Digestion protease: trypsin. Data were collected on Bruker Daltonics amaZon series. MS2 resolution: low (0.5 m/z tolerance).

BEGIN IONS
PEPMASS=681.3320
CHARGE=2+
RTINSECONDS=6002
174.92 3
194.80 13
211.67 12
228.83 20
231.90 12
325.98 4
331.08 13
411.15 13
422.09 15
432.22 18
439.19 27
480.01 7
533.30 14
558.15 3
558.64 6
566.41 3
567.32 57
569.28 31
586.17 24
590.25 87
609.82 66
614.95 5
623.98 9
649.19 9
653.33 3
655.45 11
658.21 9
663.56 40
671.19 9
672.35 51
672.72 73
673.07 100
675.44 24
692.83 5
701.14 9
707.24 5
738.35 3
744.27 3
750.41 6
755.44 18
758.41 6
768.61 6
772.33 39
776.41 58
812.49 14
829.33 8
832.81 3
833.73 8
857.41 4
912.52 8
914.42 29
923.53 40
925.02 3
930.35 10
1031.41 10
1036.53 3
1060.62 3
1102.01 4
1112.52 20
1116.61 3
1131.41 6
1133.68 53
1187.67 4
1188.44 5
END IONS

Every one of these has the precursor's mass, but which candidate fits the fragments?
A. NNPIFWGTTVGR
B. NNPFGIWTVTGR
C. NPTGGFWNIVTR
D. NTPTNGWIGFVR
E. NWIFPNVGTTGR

Option A. For the b and y ions, the match counts are 21 for A, 14 for B, 4 for C, 3 for D and 7 for E.

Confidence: very strong
Ion assignments:
331.08  y3
432.22  y4
533.30  y5
590.25  y6
776.41  y7
923.53  y8
1036.53  y9
1133.68  y10
567.32  y10++
325.98  b3
439.19  b4
586.17  b5
772.33  b6
829.33  b7
930.35  b8
1031.41  b9
1187.67  b11
758.41  y7-H2O
1116.61  y10-NH3
422.09  b4-NH3
569.28  b5-NH3
912.52  b8-H2O
1112.52  b10-H2O
411.15  a4
744.27  a6
672.72  prec-H2O++